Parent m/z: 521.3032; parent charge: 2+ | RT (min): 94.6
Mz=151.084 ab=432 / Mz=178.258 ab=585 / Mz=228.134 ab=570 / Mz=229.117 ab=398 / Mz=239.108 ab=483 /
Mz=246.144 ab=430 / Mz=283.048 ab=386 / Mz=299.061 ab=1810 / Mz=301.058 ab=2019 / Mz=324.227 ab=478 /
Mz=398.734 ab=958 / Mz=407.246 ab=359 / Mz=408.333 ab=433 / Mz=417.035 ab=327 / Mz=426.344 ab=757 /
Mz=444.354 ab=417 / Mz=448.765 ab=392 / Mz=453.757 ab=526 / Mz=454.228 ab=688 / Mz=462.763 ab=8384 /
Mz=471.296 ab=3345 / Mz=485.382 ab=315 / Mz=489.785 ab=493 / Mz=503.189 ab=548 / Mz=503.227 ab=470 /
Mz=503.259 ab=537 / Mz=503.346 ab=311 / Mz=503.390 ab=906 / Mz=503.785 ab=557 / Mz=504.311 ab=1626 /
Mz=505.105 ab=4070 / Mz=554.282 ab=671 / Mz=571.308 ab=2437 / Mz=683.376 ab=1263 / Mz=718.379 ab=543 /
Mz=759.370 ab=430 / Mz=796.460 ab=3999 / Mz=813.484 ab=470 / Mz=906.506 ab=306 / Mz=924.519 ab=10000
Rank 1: LPIFPDLQV
How sure: 99%
Mods: none
Bonds covered: 5 of 8
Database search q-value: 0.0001
From protein: Cyclic AMP-dependent transcription factor ATF-6 beta (ATF6B, Q99941)
Location: 79-87
Species: Homo sapiens
Order not fixed by the main ion series: L1-I3, P5-D6
Ions assigned:
- 924.519: b8
- 796.460: b7
- 471.296: b4
- 571.308: y5
- 683.376: b6
- 454.228: PDLQ internal
- 554.282: y5-NH3
- 228.134: y2-H2O
- 718.379: y6
- 324.227: b3
- 246.144: y2
- 229.117: y2-NH3
- 906.506: b8-H2O

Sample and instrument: Species sampled: Homo sapiens. The sample: material: brain tumor tissue; clinical group: medulloblastoma; extract: HLA class I immunoprecipitation (W6/32). No protease step here; the peptides were measured undigested. Fragmentation: CID; instrument: Orbitrap Fusion Lumos.